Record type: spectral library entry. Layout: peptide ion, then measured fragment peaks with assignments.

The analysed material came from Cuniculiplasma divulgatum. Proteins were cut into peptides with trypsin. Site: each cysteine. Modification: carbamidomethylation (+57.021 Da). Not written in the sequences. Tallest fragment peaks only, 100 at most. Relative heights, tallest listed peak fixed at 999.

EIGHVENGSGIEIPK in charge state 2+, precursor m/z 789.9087
69.066 37
143.114 25
197.125 119
217.078 66
226.152 44 y2-H2O
229.117 246
230.117 32
234.141 92
243.131 79 b2
244.163 421 y2
249.157 26
298.137 123
316.149 88
346.122 108
347.225 54
355.068 23
357.248 48 y3
372.213 28 y7^2+
373.169 27
381.177 39 b7-H2O^2+
383.224 45
391.208 107
409.209 28
411.227 32
419.202 199 b4-H2O
419.698 29
421.696 28
422.214 26
423.201 31
429.233 23
435.685 23
437.727 56
455.685 29
484.250 31
486.291 214 y4
503.273 27
509.594 26
514.936 237
516.814 97
518.275 60 b5-H2O
536.278 26 b5
538.748 34 b11-NH3^2+
544.173 25
551.782 209
564.999 69
569.801 48
599.261 78
599.371 36 y5
600.634 25
609.326 37
609.619 33
615.629 458
615.966 154
617.261 25
623.748 32
626.605 50
629.616 39
647.315 84 b6-H2O
650.652 26
656.393 397 y6
693.352 101
704.656 27
712.900 23
718.393 46
767.362 122
780.900 69 precursor-H2O^2+
781.381 25 precursor-NH3^2+
781.413 45
800.446 33 y8
800.899 27
805.427 135
807.379 105
807.878 124
809.391 37
811.880 26
813.358 58
816.906 36
817.388 24
818.380 57 b8-H2O
819.367 23 b8-NH3
820.407 26
827.884 28
837.407 37
868.370 47
883.865 49
892.466 999
894.467 77
907.411 31
945.415 91
946.434 27
946.505 42
962.430 71 b10-H2O
980.445 34 b10
989.487 75
1007.493 736
1033.634 69
1079.480 120
1158.527 93
1204.478 23
1336.687 76 y13
P(correct): 99%